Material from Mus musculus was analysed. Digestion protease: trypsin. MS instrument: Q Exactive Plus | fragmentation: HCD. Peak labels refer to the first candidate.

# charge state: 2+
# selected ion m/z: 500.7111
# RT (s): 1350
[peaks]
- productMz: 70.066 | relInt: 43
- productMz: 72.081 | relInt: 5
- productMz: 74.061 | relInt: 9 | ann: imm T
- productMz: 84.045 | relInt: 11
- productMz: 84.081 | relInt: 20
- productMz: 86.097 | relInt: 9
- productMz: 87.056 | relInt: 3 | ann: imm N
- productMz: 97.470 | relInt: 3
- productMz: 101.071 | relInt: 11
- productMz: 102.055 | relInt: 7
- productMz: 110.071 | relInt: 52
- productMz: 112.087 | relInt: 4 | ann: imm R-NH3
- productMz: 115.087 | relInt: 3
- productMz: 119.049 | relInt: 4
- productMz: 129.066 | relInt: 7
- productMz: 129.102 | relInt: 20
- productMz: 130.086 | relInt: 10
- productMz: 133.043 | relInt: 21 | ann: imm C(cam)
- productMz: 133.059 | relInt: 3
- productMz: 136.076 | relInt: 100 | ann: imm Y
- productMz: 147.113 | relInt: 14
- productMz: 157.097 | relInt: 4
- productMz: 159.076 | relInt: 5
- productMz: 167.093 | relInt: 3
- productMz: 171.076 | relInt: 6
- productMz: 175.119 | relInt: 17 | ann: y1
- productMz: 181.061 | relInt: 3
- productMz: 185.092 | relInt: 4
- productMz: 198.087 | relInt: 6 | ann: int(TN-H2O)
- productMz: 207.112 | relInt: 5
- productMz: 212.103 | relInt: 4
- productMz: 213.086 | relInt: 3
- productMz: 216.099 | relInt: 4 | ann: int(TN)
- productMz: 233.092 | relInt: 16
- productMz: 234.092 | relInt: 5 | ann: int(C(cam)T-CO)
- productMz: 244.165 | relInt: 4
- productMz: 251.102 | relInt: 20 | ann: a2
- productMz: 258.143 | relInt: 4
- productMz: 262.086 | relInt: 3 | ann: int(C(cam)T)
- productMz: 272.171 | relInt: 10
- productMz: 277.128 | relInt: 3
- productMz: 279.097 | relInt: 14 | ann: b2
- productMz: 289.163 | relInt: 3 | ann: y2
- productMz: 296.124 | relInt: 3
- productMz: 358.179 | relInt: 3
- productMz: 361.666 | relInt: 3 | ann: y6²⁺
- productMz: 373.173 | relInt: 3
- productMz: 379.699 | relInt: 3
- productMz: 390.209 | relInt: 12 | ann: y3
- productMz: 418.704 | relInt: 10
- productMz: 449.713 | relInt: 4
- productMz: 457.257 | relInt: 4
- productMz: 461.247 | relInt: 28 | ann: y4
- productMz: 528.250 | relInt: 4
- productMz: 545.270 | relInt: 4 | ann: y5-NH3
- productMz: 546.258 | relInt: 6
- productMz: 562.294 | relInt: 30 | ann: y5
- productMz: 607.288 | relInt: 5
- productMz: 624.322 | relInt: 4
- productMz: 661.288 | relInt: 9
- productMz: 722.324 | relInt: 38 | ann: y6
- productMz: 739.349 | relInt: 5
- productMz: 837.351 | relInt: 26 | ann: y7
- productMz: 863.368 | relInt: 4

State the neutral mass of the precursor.
Multiplying (m/z − 1.00728) by 2 gives a neutral mass of 999.408 Da.

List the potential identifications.
YN(deam)C(cam)TATNR (firm)

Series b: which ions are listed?
b2.

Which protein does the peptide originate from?
Neural cell adhesion molecule 2 (Ncam2, O35136), residues 473 to 480.

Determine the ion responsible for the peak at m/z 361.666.
The peak at m/z 361.666 is y6²⁺: the last 6 residues (CTATNR), charge 2+.